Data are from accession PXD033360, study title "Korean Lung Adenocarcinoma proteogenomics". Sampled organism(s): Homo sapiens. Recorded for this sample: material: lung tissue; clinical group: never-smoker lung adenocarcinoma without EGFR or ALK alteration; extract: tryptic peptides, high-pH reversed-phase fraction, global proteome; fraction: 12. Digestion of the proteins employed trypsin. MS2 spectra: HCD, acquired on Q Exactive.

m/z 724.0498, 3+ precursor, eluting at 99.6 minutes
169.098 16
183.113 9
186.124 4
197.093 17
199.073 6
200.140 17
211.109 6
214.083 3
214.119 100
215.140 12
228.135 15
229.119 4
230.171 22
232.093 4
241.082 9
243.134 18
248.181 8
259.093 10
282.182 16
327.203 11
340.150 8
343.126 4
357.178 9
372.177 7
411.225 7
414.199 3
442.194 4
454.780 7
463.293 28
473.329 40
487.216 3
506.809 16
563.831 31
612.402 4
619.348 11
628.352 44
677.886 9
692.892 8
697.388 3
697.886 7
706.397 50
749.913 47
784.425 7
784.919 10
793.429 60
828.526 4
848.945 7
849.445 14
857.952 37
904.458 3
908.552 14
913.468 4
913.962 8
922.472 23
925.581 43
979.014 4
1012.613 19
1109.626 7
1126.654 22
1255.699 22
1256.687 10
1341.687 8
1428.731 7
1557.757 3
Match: VNLEESSGVENSPAGARPK(+229.16), probability 0.99
Modifications: a TMT 6/10/11-plex tag on K19
Calculated monoisotopic mass: 2169.1229 Da
Error: +2.2 ppm
Intensity explained: 89%
Bond coverage: 13 of 18
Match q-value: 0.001
From protein: Sec1 family domain-containing protein 1 (SCFD1, Q8WVM8)
Position in protein: 292-310
Measured neutral mass: 2169.128 Da
Interpreted peaks: 473.329 -> y2, 828.526 -> y6, 925.581 -> y7, 463.293 -> y7++, 1012.613 -> y8, 506.809 -> y8++, 1126.654 -> y9, 563.831 -> y9++, 1255.699 -> y10, 628.352 -> y10++, 677.886 -> y11++, 706.397 -> y12++, 749.913 -> y13++, 793.429 -> y14++, 857.952 -> y15++, 922.472 -> y16++, 979.014 -> y17++, 214.119 -> b2, 327.203 -> b3, 612.402 -> y3-NH3, 908.552 -> y7-NH3, 454.780 -> y7-NH3++, 1109.626 -> y9-NH3, 619.348 -> y10-H2O++, 697.388 -> y12-H2O++, 697.886 -> y12-NH3++, 784.425 -> y14-H2O++, 784.919 -> y14-NH3++, 848.945 -> y15-H2O++, 849.445 -> y15-NH3++, 913.468 -> y16-H2O++, 913.962 -> y16-NH3++, 197.093 -> b2-NH3, 186.124 -> a2, 169.098 -> int. PA, 200.140 -> int. NL-CO, 211.109 -> int. VE-H2O, 214.083 -> int. SSG-H2O, 215.140 -> int. LE-CO, 228.135 -> int. NL, 229.119 -> int. VE, 232.093 -> int. SSG, 241.082 -> int. EE-H2O, 243.134 -> int. LE, 259.093 -> int. EE, 357.178 -> int. NLE, 372.177 -> int. LEE, 230.171 -> cleaved tag